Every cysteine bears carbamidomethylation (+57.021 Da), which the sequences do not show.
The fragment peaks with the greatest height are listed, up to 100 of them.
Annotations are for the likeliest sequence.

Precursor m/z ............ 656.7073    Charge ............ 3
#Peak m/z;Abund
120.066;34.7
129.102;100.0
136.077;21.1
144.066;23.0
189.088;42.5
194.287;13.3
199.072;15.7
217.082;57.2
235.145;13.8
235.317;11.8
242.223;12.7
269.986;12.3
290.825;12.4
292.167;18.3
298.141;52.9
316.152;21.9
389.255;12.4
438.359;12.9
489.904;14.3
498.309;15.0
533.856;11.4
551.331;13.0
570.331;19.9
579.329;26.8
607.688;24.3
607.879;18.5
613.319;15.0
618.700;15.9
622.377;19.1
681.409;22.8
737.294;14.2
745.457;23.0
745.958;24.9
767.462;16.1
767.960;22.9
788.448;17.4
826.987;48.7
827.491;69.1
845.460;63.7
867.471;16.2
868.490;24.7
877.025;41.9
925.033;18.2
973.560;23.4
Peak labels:
120.066 → y1
788.448 → y6
845.460 → y7
973.560 → y8
551.331 → y9²⁺
607.879 → y10²⁺
681.409 → y11²⁺
745.457 → y12²⁺
826.987 → y13²⁺
217.082 → b2
316.152 → b3
867.471 → b7
868.490 → b14²⁺
925.033 → b15²⁺
199.072 → b2-H2O
298.141 → b3-H2O
189.088 → a2
292.167 → int. YK
389.255 → int. KFL
136.077 → imm Y
745.958 → y12²⁺+i
827.491 → y13²⁺+i
Shortlist:
* DTVYKFLKKGHRVYIT (99%)
PTMs: none | Chemical formula: C93H146N24O23 | Precursor mass error: +0.4 ppm | Share of listed intensity explained: 58% | Backbone bonds with an ion: 11 of 15 | Protein: Single-stranded DNA-binding protein, mitochondrial (LOC113508427, A0A7E5X262) | Position in protein: 95-110 | Species: Trichoplusia ni

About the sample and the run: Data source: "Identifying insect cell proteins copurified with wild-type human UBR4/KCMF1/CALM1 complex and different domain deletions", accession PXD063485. Organism: Trichoplusia ni. Conditions of this sample: strain: High Five cells; material: purified recombinant human UBR4/KCMF1/CALM1 complex with copurified insect proteins; extract: HisTrap affinity and size-exclusion purification. The sample was digested using Asp-N. Precursors were fragmented using HCD; instrument: Orbitrap Exploris 480.